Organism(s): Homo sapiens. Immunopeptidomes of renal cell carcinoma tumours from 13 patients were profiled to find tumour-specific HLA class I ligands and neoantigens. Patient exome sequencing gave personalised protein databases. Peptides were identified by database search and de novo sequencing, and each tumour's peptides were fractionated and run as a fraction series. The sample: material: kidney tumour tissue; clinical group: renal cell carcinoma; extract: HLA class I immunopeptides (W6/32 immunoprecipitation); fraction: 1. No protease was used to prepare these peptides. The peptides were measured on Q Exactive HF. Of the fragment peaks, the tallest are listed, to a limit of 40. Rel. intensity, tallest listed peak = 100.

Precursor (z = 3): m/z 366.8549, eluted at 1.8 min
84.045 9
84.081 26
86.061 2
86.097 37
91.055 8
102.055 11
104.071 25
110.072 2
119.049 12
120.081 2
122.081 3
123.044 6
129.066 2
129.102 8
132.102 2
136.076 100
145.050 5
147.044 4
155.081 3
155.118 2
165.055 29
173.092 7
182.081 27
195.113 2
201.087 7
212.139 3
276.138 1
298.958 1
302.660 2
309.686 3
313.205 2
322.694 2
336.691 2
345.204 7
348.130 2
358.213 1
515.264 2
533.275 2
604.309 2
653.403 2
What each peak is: immonium E-H2O at 84.05, immonium K-NH3 at 84.08, immonium L/I at 86.10, immonium E at 102.06, immonium Y at 136.08, int AE-CO at 173.09, y1 at 182.08, int AE at 201.09, b2-CH4SO at 212.14, b2 at 276.14, b4-H2O at 515.26, b4 at 533.28, b6-CH4SO at 653.40
Proposed sequence: KM(ox)KEIAEAY (prob. 45%); or FQKEALAEY (prob. 30%)
The evidence is split between these peptides.
Measured neutral mass: 1097.543 Da